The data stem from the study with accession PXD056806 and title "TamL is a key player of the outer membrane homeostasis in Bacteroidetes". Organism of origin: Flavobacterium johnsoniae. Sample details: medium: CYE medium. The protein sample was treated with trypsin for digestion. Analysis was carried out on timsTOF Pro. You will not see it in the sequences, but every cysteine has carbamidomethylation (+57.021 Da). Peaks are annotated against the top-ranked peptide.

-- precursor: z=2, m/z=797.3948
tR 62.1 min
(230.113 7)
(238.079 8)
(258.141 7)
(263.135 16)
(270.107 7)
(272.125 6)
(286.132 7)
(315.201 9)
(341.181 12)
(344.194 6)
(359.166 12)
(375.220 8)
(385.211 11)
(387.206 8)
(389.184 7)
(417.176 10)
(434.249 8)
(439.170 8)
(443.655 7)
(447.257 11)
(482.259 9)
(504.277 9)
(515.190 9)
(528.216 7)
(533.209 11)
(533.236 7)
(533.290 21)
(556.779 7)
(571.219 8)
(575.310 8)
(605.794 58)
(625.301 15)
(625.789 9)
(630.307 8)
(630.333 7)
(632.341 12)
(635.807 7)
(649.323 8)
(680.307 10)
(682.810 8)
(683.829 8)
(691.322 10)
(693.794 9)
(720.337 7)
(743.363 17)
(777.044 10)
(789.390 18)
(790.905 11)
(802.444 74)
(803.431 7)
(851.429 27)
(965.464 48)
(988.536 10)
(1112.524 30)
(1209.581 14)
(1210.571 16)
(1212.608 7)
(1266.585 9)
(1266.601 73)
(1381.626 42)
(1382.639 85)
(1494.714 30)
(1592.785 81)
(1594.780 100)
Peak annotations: 375.22 is y3, 533.29 is y5, 851.43 is y8, 965.46 is y9, 1112.52 is y10, 556.78 is y10(2+), 1209.58 is y11, 1266.60 is y12, 1381.63 is y13, 691.32 is y13(2+), 1494.71 is y14, 385.21 is b4, 482.26 is b5, 743.36 is b7, 258.14 is y2-H2O, 630.31 is y6-NH3, 389.18 is y7-NH3(2+), 625.30 is y12-NH3(2+), 682.81 is y13-NH3(2+), 270.11 is DGP internal, 417.18 is DGPF internal
Sequence: VIDGPFNGFNGTVEK
ID confidence: secure, 99%
Mods: none; Calculated monoisotopic mass: 1592.7835 Da; Matched intensity: 35%; Bond coverage: 9 of 14; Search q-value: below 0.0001; Species: Flavobacterium johnsoniae; Measured neutral mass: 1592.775 Da; Order taken from the database: G8-N10, G11-T12, V13-K15